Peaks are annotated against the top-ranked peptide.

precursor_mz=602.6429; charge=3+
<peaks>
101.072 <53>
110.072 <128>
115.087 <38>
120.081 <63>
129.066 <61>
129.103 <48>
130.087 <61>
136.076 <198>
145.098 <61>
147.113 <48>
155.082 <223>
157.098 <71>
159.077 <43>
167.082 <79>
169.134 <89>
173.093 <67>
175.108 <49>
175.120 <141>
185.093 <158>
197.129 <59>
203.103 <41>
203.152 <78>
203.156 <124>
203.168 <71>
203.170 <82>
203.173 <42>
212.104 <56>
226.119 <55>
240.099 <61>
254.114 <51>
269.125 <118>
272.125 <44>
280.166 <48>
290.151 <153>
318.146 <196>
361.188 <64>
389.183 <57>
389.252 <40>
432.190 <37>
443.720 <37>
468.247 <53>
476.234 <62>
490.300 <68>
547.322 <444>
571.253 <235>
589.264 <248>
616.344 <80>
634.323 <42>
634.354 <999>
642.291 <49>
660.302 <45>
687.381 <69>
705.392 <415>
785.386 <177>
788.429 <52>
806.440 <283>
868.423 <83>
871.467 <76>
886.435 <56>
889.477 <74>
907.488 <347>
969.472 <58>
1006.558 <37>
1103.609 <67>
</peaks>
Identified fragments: 175.12 -> y1 +R, 389.25 -> y3 +TL, 490.30 -> y4 +T, 547.32 -> y5 +G, 634.35 -> y6 +S, 705.39 -> y7 +A, 806.44 -> y8 +T, 907.49 -> y9 +T, 1006.56 -> y10 +V, 1103.61 -> y11 +P, 212.10 -> b2 +(+43.01)-AP, 269.13 -> b3 +G, 432.19 -> b4 +Y, 616.34 -> y6-H2O, 687.38 -> y7-H2O, 788.43 -> y8-H2O, 889.48 -> y9-H2O, 145.10 -> int TA-CO, 155.08 -> int PG, 157.10 -> int PS-CO, 159.08 -> int AS, 167.08 -> int PS-H2O, 169.13 -> int PV-CO, 173.09 -> int TA, 175.11 -> int TT-CO, 185.09 -> int PS, 197.13 -> int PV, 203.10 -> int TT, 254.11 -> int PSS-H2O, 272.13 -> int PSS, 318.15 -> int PGY, 468.25 -> int PSSPV, 589.26 -> int PGYPSS, 136.08 -> immonium Y
Candidate: (+43.01)-APGYPSSPVTTASGTTLR
Confidence: near certain, 99%
Other candidates: none
Molecular formula: C77H124N22O28
Calculated mass: 1804.8955 Da
Explained intensity: 69%
Cleavages seen: 13 of 17
Source protein: Chromodomain-helicase-DNA-binding protein 8 (CHD8, Q9HCK8)
Taxon: Homo sapiens
Measured neutral mass: 1804.907 Da
Order not shown by the fragments: A1-P2, P5-S7, T16-L17

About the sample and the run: The sample was sourced from Homo sapiens. The sample: strain: U2OS; material: cells; method: Q Exactive HF; fraction: F2. Protease for the digest: trypsin. Method used for fragmentation: HCD.